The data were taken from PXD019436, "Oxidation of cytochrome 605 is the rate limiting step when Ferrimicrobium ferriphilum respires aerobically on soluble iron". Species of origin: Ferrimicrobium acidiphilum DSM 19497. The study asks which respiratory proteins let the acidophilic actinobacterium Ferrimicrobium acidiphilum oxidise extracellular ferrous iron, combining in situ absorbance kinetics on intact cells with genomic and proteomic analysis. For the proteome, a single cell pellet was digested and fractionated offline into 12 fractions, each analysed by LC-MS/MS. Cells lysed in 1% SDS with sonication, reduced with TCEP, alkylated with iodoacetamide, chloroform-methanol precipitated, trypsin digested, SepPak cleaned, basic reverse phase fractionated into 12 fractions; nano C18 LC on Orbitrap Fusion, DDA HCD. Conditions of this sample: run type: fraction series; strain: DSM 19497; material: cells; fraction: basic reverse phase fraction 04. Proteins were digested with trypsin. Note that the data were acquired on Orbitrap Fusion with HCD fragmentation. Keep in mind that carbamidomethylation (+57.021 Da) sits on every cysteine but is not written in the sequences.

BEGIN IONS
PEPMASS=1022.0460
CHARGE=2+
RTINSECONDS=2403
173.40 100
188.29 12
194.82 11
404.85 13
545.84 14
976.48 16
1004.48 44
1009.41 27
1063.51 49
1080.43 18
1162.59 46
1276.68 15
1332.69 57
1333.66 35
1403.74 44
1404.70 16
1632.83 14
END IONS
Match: IQVADIAGLVSGSSTGAGLGNR
Estimated confidence: tentative
Peak labels:
976.48 → y11
1063.51 → y12
1162.59 → y13
1332.69 → y15
1403.74 → y16